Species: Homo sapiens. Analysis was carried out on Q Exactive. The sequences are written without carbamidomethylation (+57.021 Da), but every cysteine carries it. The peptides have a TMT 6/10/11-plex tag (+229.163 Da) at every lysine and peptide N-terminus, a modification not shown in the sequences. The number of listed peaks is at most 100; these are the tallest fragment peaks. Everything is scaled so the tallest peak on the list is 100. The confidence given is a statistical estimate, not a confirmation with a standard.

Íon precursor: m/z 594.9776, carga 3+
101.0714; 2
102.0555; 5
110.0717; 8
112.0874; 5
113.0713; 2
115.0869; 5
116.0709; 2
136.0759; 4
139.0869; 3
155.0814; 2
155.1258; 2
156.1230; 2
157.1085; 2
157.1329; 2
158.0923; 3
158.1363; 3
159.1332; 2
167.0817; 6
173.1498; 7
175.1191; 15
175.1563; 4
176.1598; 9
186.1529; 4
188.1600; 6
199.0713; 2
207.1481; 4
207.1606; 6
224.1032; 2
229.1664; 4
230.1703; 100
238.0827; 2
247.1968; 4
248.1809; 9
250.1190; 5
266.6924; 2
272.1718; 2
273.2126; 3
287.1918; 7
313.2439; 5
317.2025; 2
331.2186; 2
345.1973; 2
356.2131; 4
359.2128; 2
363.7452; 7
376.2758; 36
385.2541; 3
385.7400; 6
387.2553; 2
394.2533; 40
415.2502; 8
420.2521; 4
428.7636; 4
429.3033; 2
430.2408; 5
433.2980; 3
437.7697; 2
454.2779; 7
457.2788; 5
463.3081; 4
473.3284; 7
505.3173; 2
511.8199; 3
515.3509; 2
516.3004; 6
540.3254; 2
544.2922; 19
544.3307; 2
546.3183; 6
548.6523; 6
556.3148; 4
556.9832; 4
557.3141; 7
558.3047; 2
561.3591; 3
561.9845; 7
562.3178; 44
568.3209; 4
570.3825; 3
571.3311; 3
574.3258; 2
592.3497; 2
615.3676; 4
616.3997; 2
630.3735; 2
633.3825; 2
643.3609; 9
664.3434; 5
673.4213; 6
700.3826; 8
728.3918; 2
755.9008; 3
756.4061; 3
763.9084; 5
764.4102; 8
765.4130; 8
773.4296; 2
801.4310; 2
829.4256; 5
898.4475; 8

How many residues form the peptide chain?
The peptide is 12 residues long.

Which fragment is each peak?
230.1703 → intact tag
562.3178 → parent-H3PO4^3+
394.2533 → y5^2+
376.2758 → y1
544.2922 → b3
643.3609 → b4
898.4475 → b7-H3PO4
700.3826 → b5
415.2502 → b2
287.1918 → b1
673.4213 → y4-NH3
385.7400 → y5-NH3^2+
516.3004 → a3
829.4256 → b6
112.0874 → imm(R-NH3)
102.0555 → imm(E)
428.7636 → y6-H3PO4^2+
615.3676 → a4
571.3311 → y9-H3PO4^2+
387.2553 → a2
101.0714 → imm(Q)
801.4310 → a6
266.6924 → y2^2+
515.3509 → y2-NH3
616.3997 → y3-NH3

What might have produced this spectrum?
- GQEVGES[Phospho]PGTRK 99%

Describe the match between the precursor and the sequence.
The calculated value is m/z 594.9766, and the resulting error is +1.7 ppm.

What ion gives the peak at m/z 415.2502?
The ion observed at m/z 415.2502 is b2. It represents the first 2 residues (GQ), charge 1+.

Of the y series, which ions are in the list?
y1, y2 and y5.

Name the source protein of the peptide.
Zinc finger protein 641 (ZNF641, Q96N77), residues 350 to 361.